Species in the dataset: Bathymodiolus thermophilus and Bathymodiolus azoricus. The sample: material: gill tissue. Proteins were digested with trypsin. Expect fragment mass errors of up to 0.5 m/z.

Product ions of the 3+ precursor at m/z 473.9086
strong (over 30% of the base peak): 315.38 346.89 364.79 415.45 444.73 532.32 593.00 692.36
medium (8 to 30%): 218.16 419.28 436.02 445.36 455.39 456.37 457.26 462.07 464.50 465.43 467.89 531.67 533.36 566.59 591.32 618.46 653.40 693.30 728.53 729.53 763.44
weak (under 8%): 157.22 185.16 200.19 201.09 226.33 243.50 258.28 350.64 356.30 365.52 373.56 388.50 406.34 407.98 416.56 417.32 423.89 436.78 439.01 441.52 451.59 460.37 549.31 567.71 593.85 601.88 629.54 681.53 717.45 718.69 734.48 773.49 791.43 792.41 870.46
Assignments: 218.16 y2 +AK, 591.32 y5 +EED, 692.36 y6 +T, 346.89 y6++, 791.43 y7 +V, 444.73 y8++ +P, 419.28 b3 +RFD, 532.32 b4 +I, 315.38 b5++ +P, 728.53 b6 +V, 364.79 b6++, 415.45 b7++ +T, 601.88 b10++ +EED, 200.19 y2-H2O, 870.46 y8-H2O, 593.00 b10-H2O++, 533.36 b4 iso1, 693.30 y6 iso1, 729.53 b6 iso1, 792.41 y7 iso1
Rank 1: RFDIPVTEEDAK (0.99)
Mods: none
Formula: C62H98N16O22
Precursor mass error: -0.1 ppm
Share of listed intensity explained: 63%
Bonds covered: 6 of 11
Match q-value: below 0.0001
Measured neutral mass: 1418.704 Da